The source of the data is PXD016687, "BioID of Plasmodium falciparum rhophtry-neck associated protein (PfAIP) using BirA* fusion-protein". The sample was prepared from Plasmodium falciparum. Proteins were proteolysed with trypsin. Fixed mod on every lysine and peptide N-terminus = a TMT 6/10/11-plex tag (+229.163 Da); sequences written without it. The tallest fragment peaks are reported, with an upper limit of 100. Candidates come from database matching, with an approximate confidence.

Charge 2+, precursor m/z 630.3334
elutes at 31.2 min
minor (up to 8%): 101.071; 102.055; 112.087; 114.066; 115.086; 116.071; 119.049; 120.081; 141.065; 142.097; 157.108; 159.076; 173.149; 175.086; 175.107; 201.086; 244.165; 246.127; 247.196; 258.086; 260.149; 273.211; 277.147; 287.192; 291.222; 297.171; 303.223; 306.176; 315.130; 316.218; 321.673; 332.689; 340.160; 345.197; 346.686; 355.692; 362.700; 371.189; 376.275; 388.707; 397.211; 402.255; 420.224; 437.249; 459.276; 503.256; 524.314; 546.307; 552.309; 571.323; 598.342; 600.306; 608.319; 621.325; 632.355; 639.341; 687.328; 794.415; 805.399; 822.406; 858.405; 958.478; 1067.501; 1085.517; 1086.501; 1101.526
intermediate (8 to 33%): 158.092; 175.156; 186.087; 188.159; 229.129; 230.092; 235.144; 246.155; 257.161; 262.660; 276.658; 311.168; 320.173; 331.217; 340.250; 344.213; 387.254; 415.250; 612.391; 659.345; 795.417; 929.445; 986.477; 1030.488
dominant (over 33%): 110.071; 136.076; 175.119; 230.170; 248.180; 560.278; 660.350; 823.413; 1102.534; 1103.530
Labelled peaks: y_1 = 175.12; y_3 = 437.25; y_7 = 858.41; y_8 = 929.45; b_1 = 331.22; b_2 = 402.26; b_3 = 459.28; b_4 = 546.31; b_5 = 660.35; b_6 = 823.41; b_7 = 986.48; y_1-18 = 157.11; y_1-17 = 158.09; y_2-17 = 257.16; y_3-17 = 420.22; b_6-18 = 805.40; a_1 = 303.22; a_5 = 632.36; a_6 = 795.42; a_7 = 958.48; prec-18^2 = 621.33; imm R-17 = 112.09; imm Y = 136.08; tag ion = 230.17
Best match: TAGSNYYVR
Certainty: high
Mass error: +1.1 ppm | Share of listed intensity explained: 37% | Cleavages seen: 8 of 8 | Source protein: 26S protease regulatory subunit 6B, putative (PF3D7_0413600, Q8I1V1) | Position in protein: 79-87 | Neutral mass: 1258.652 Da | Specificity: one end was not made by the enzyme | Order not shown by the fragments: none